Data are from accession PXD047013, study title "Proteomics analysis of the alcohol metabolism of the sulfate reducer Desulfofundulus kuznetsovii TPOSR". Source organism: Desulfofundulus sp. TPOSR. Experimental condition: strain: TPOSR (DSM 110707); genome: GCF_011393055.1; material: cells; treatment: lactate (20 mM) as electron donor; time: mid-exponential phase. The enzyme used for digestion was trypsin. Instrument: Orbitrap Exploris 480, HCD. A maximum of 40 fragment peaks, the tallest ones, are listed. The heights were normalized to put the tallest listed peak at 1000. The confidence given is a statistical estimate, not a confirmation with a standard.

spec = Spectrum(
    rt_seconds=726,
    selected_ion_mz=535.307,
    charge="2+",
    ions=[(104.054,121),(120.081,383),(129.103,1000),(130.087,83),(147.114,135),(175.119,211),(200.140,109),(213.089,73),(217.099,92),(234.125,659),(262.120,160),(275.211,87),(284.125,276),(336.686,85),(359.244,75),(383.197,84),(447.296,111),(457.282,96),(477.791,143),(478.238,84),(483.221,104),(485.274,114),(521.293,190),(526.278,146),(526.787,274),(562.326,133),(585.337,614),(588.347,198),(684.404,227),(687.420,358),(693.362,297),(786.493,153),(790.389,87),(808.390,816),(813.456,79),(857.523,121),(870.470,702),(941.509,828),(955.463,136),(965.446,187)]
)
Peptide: DPAVVGEVKR
Estimated probability: 99%
Runners-up: none in contention
Modifications: none | Explained intensity: 19% | Backbone bonds with an ion: 6 of 9 | Source protein: NADH-quinone oxidoreductase subunit B (nuoB, A0A1M6KVK7) | Measured neutral mass: 1068.599 Da
Peaks accounted for: 175.119 (y1+), 213.089 (b2+), 284.125 (b3+), 383.197 (b4+), 477.791 (y9++), 526.787 (parent-NH3++), 588.347 (y5+), 687.420 (y6+), 786.493 (y7+), 857.523 (y8+)